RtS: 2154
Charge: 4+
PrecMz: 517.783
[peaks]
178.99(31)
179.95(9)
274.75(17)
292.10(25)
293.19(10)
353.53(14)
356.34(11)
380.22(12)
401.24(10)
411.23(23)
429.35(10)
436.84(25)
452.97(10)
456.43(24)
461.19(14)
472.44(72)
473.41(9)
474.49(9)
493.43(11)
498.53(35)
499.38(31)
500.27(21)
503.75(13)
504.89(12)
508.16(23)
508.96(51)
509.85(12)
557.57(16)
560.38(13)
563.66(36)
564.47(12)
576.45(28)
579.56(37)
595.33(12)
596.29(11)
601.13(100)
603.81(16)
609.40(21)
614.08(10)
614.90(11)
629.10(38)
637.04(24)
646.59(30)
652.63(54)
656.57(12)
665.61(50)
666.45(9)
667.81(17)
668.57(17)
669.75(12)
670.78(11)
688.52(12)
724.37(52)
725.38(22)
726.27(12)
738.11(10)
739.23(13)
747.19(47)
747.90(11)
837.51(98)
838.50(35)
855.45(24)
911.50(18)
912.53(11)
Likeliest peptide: IEHPVYGDLTAAIQVGTRK (99%)
Molecular formula: C92H150N26O28
Theoretical neutral mass: 2067.1113 Da
Matched intensity: 35%
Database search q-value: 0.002
Protein: Transcription repressor NadR (nadR, P39667)
Protein's organism: Bacillus subtilis
Neutral mass: 2067.103 Da
Order taken from the database: E2-H3, P4-V5, L9-T10, A11-I13, G16-K19
Fragment annotation:
* 380.22 = b(3)
* 456.43 = b(8)^2+
* 461.19 = y(4)
* 472.44 = y(9)^2+
* 498.53 = y(14)^3+
* 560.38 = y(5)
* 563.66 = b(10)^2+ or y(16)^3+
* 576.45 = b(5)
* 579.56 = y(11)^2+
* 637.04 = y(12)^2+
* 652.63 = y(18)^3+
* 665.61 = y(13)^2+
* 688.52 = y(6)
* 739.23 = b(6)
* 747.19 = y(14)^2+
* 855.45 = y(8)-17
* 911.50 = b(8)
* 912.53 = b(8) isotope

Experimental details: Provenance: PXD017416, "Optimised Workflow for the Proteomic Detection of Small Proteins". The sample was sourced from Bacillus subtilis subsp. subtilis str. 168. Conditions of this sample: strain: 168 trp+; material: cells (intracellular proteins); extract: Lys-C digest; method: LTQ Orbitrap Elite, CID. How were the ions fragmented? By CID. MS2 resolution: low (0.5 m/z tolerance).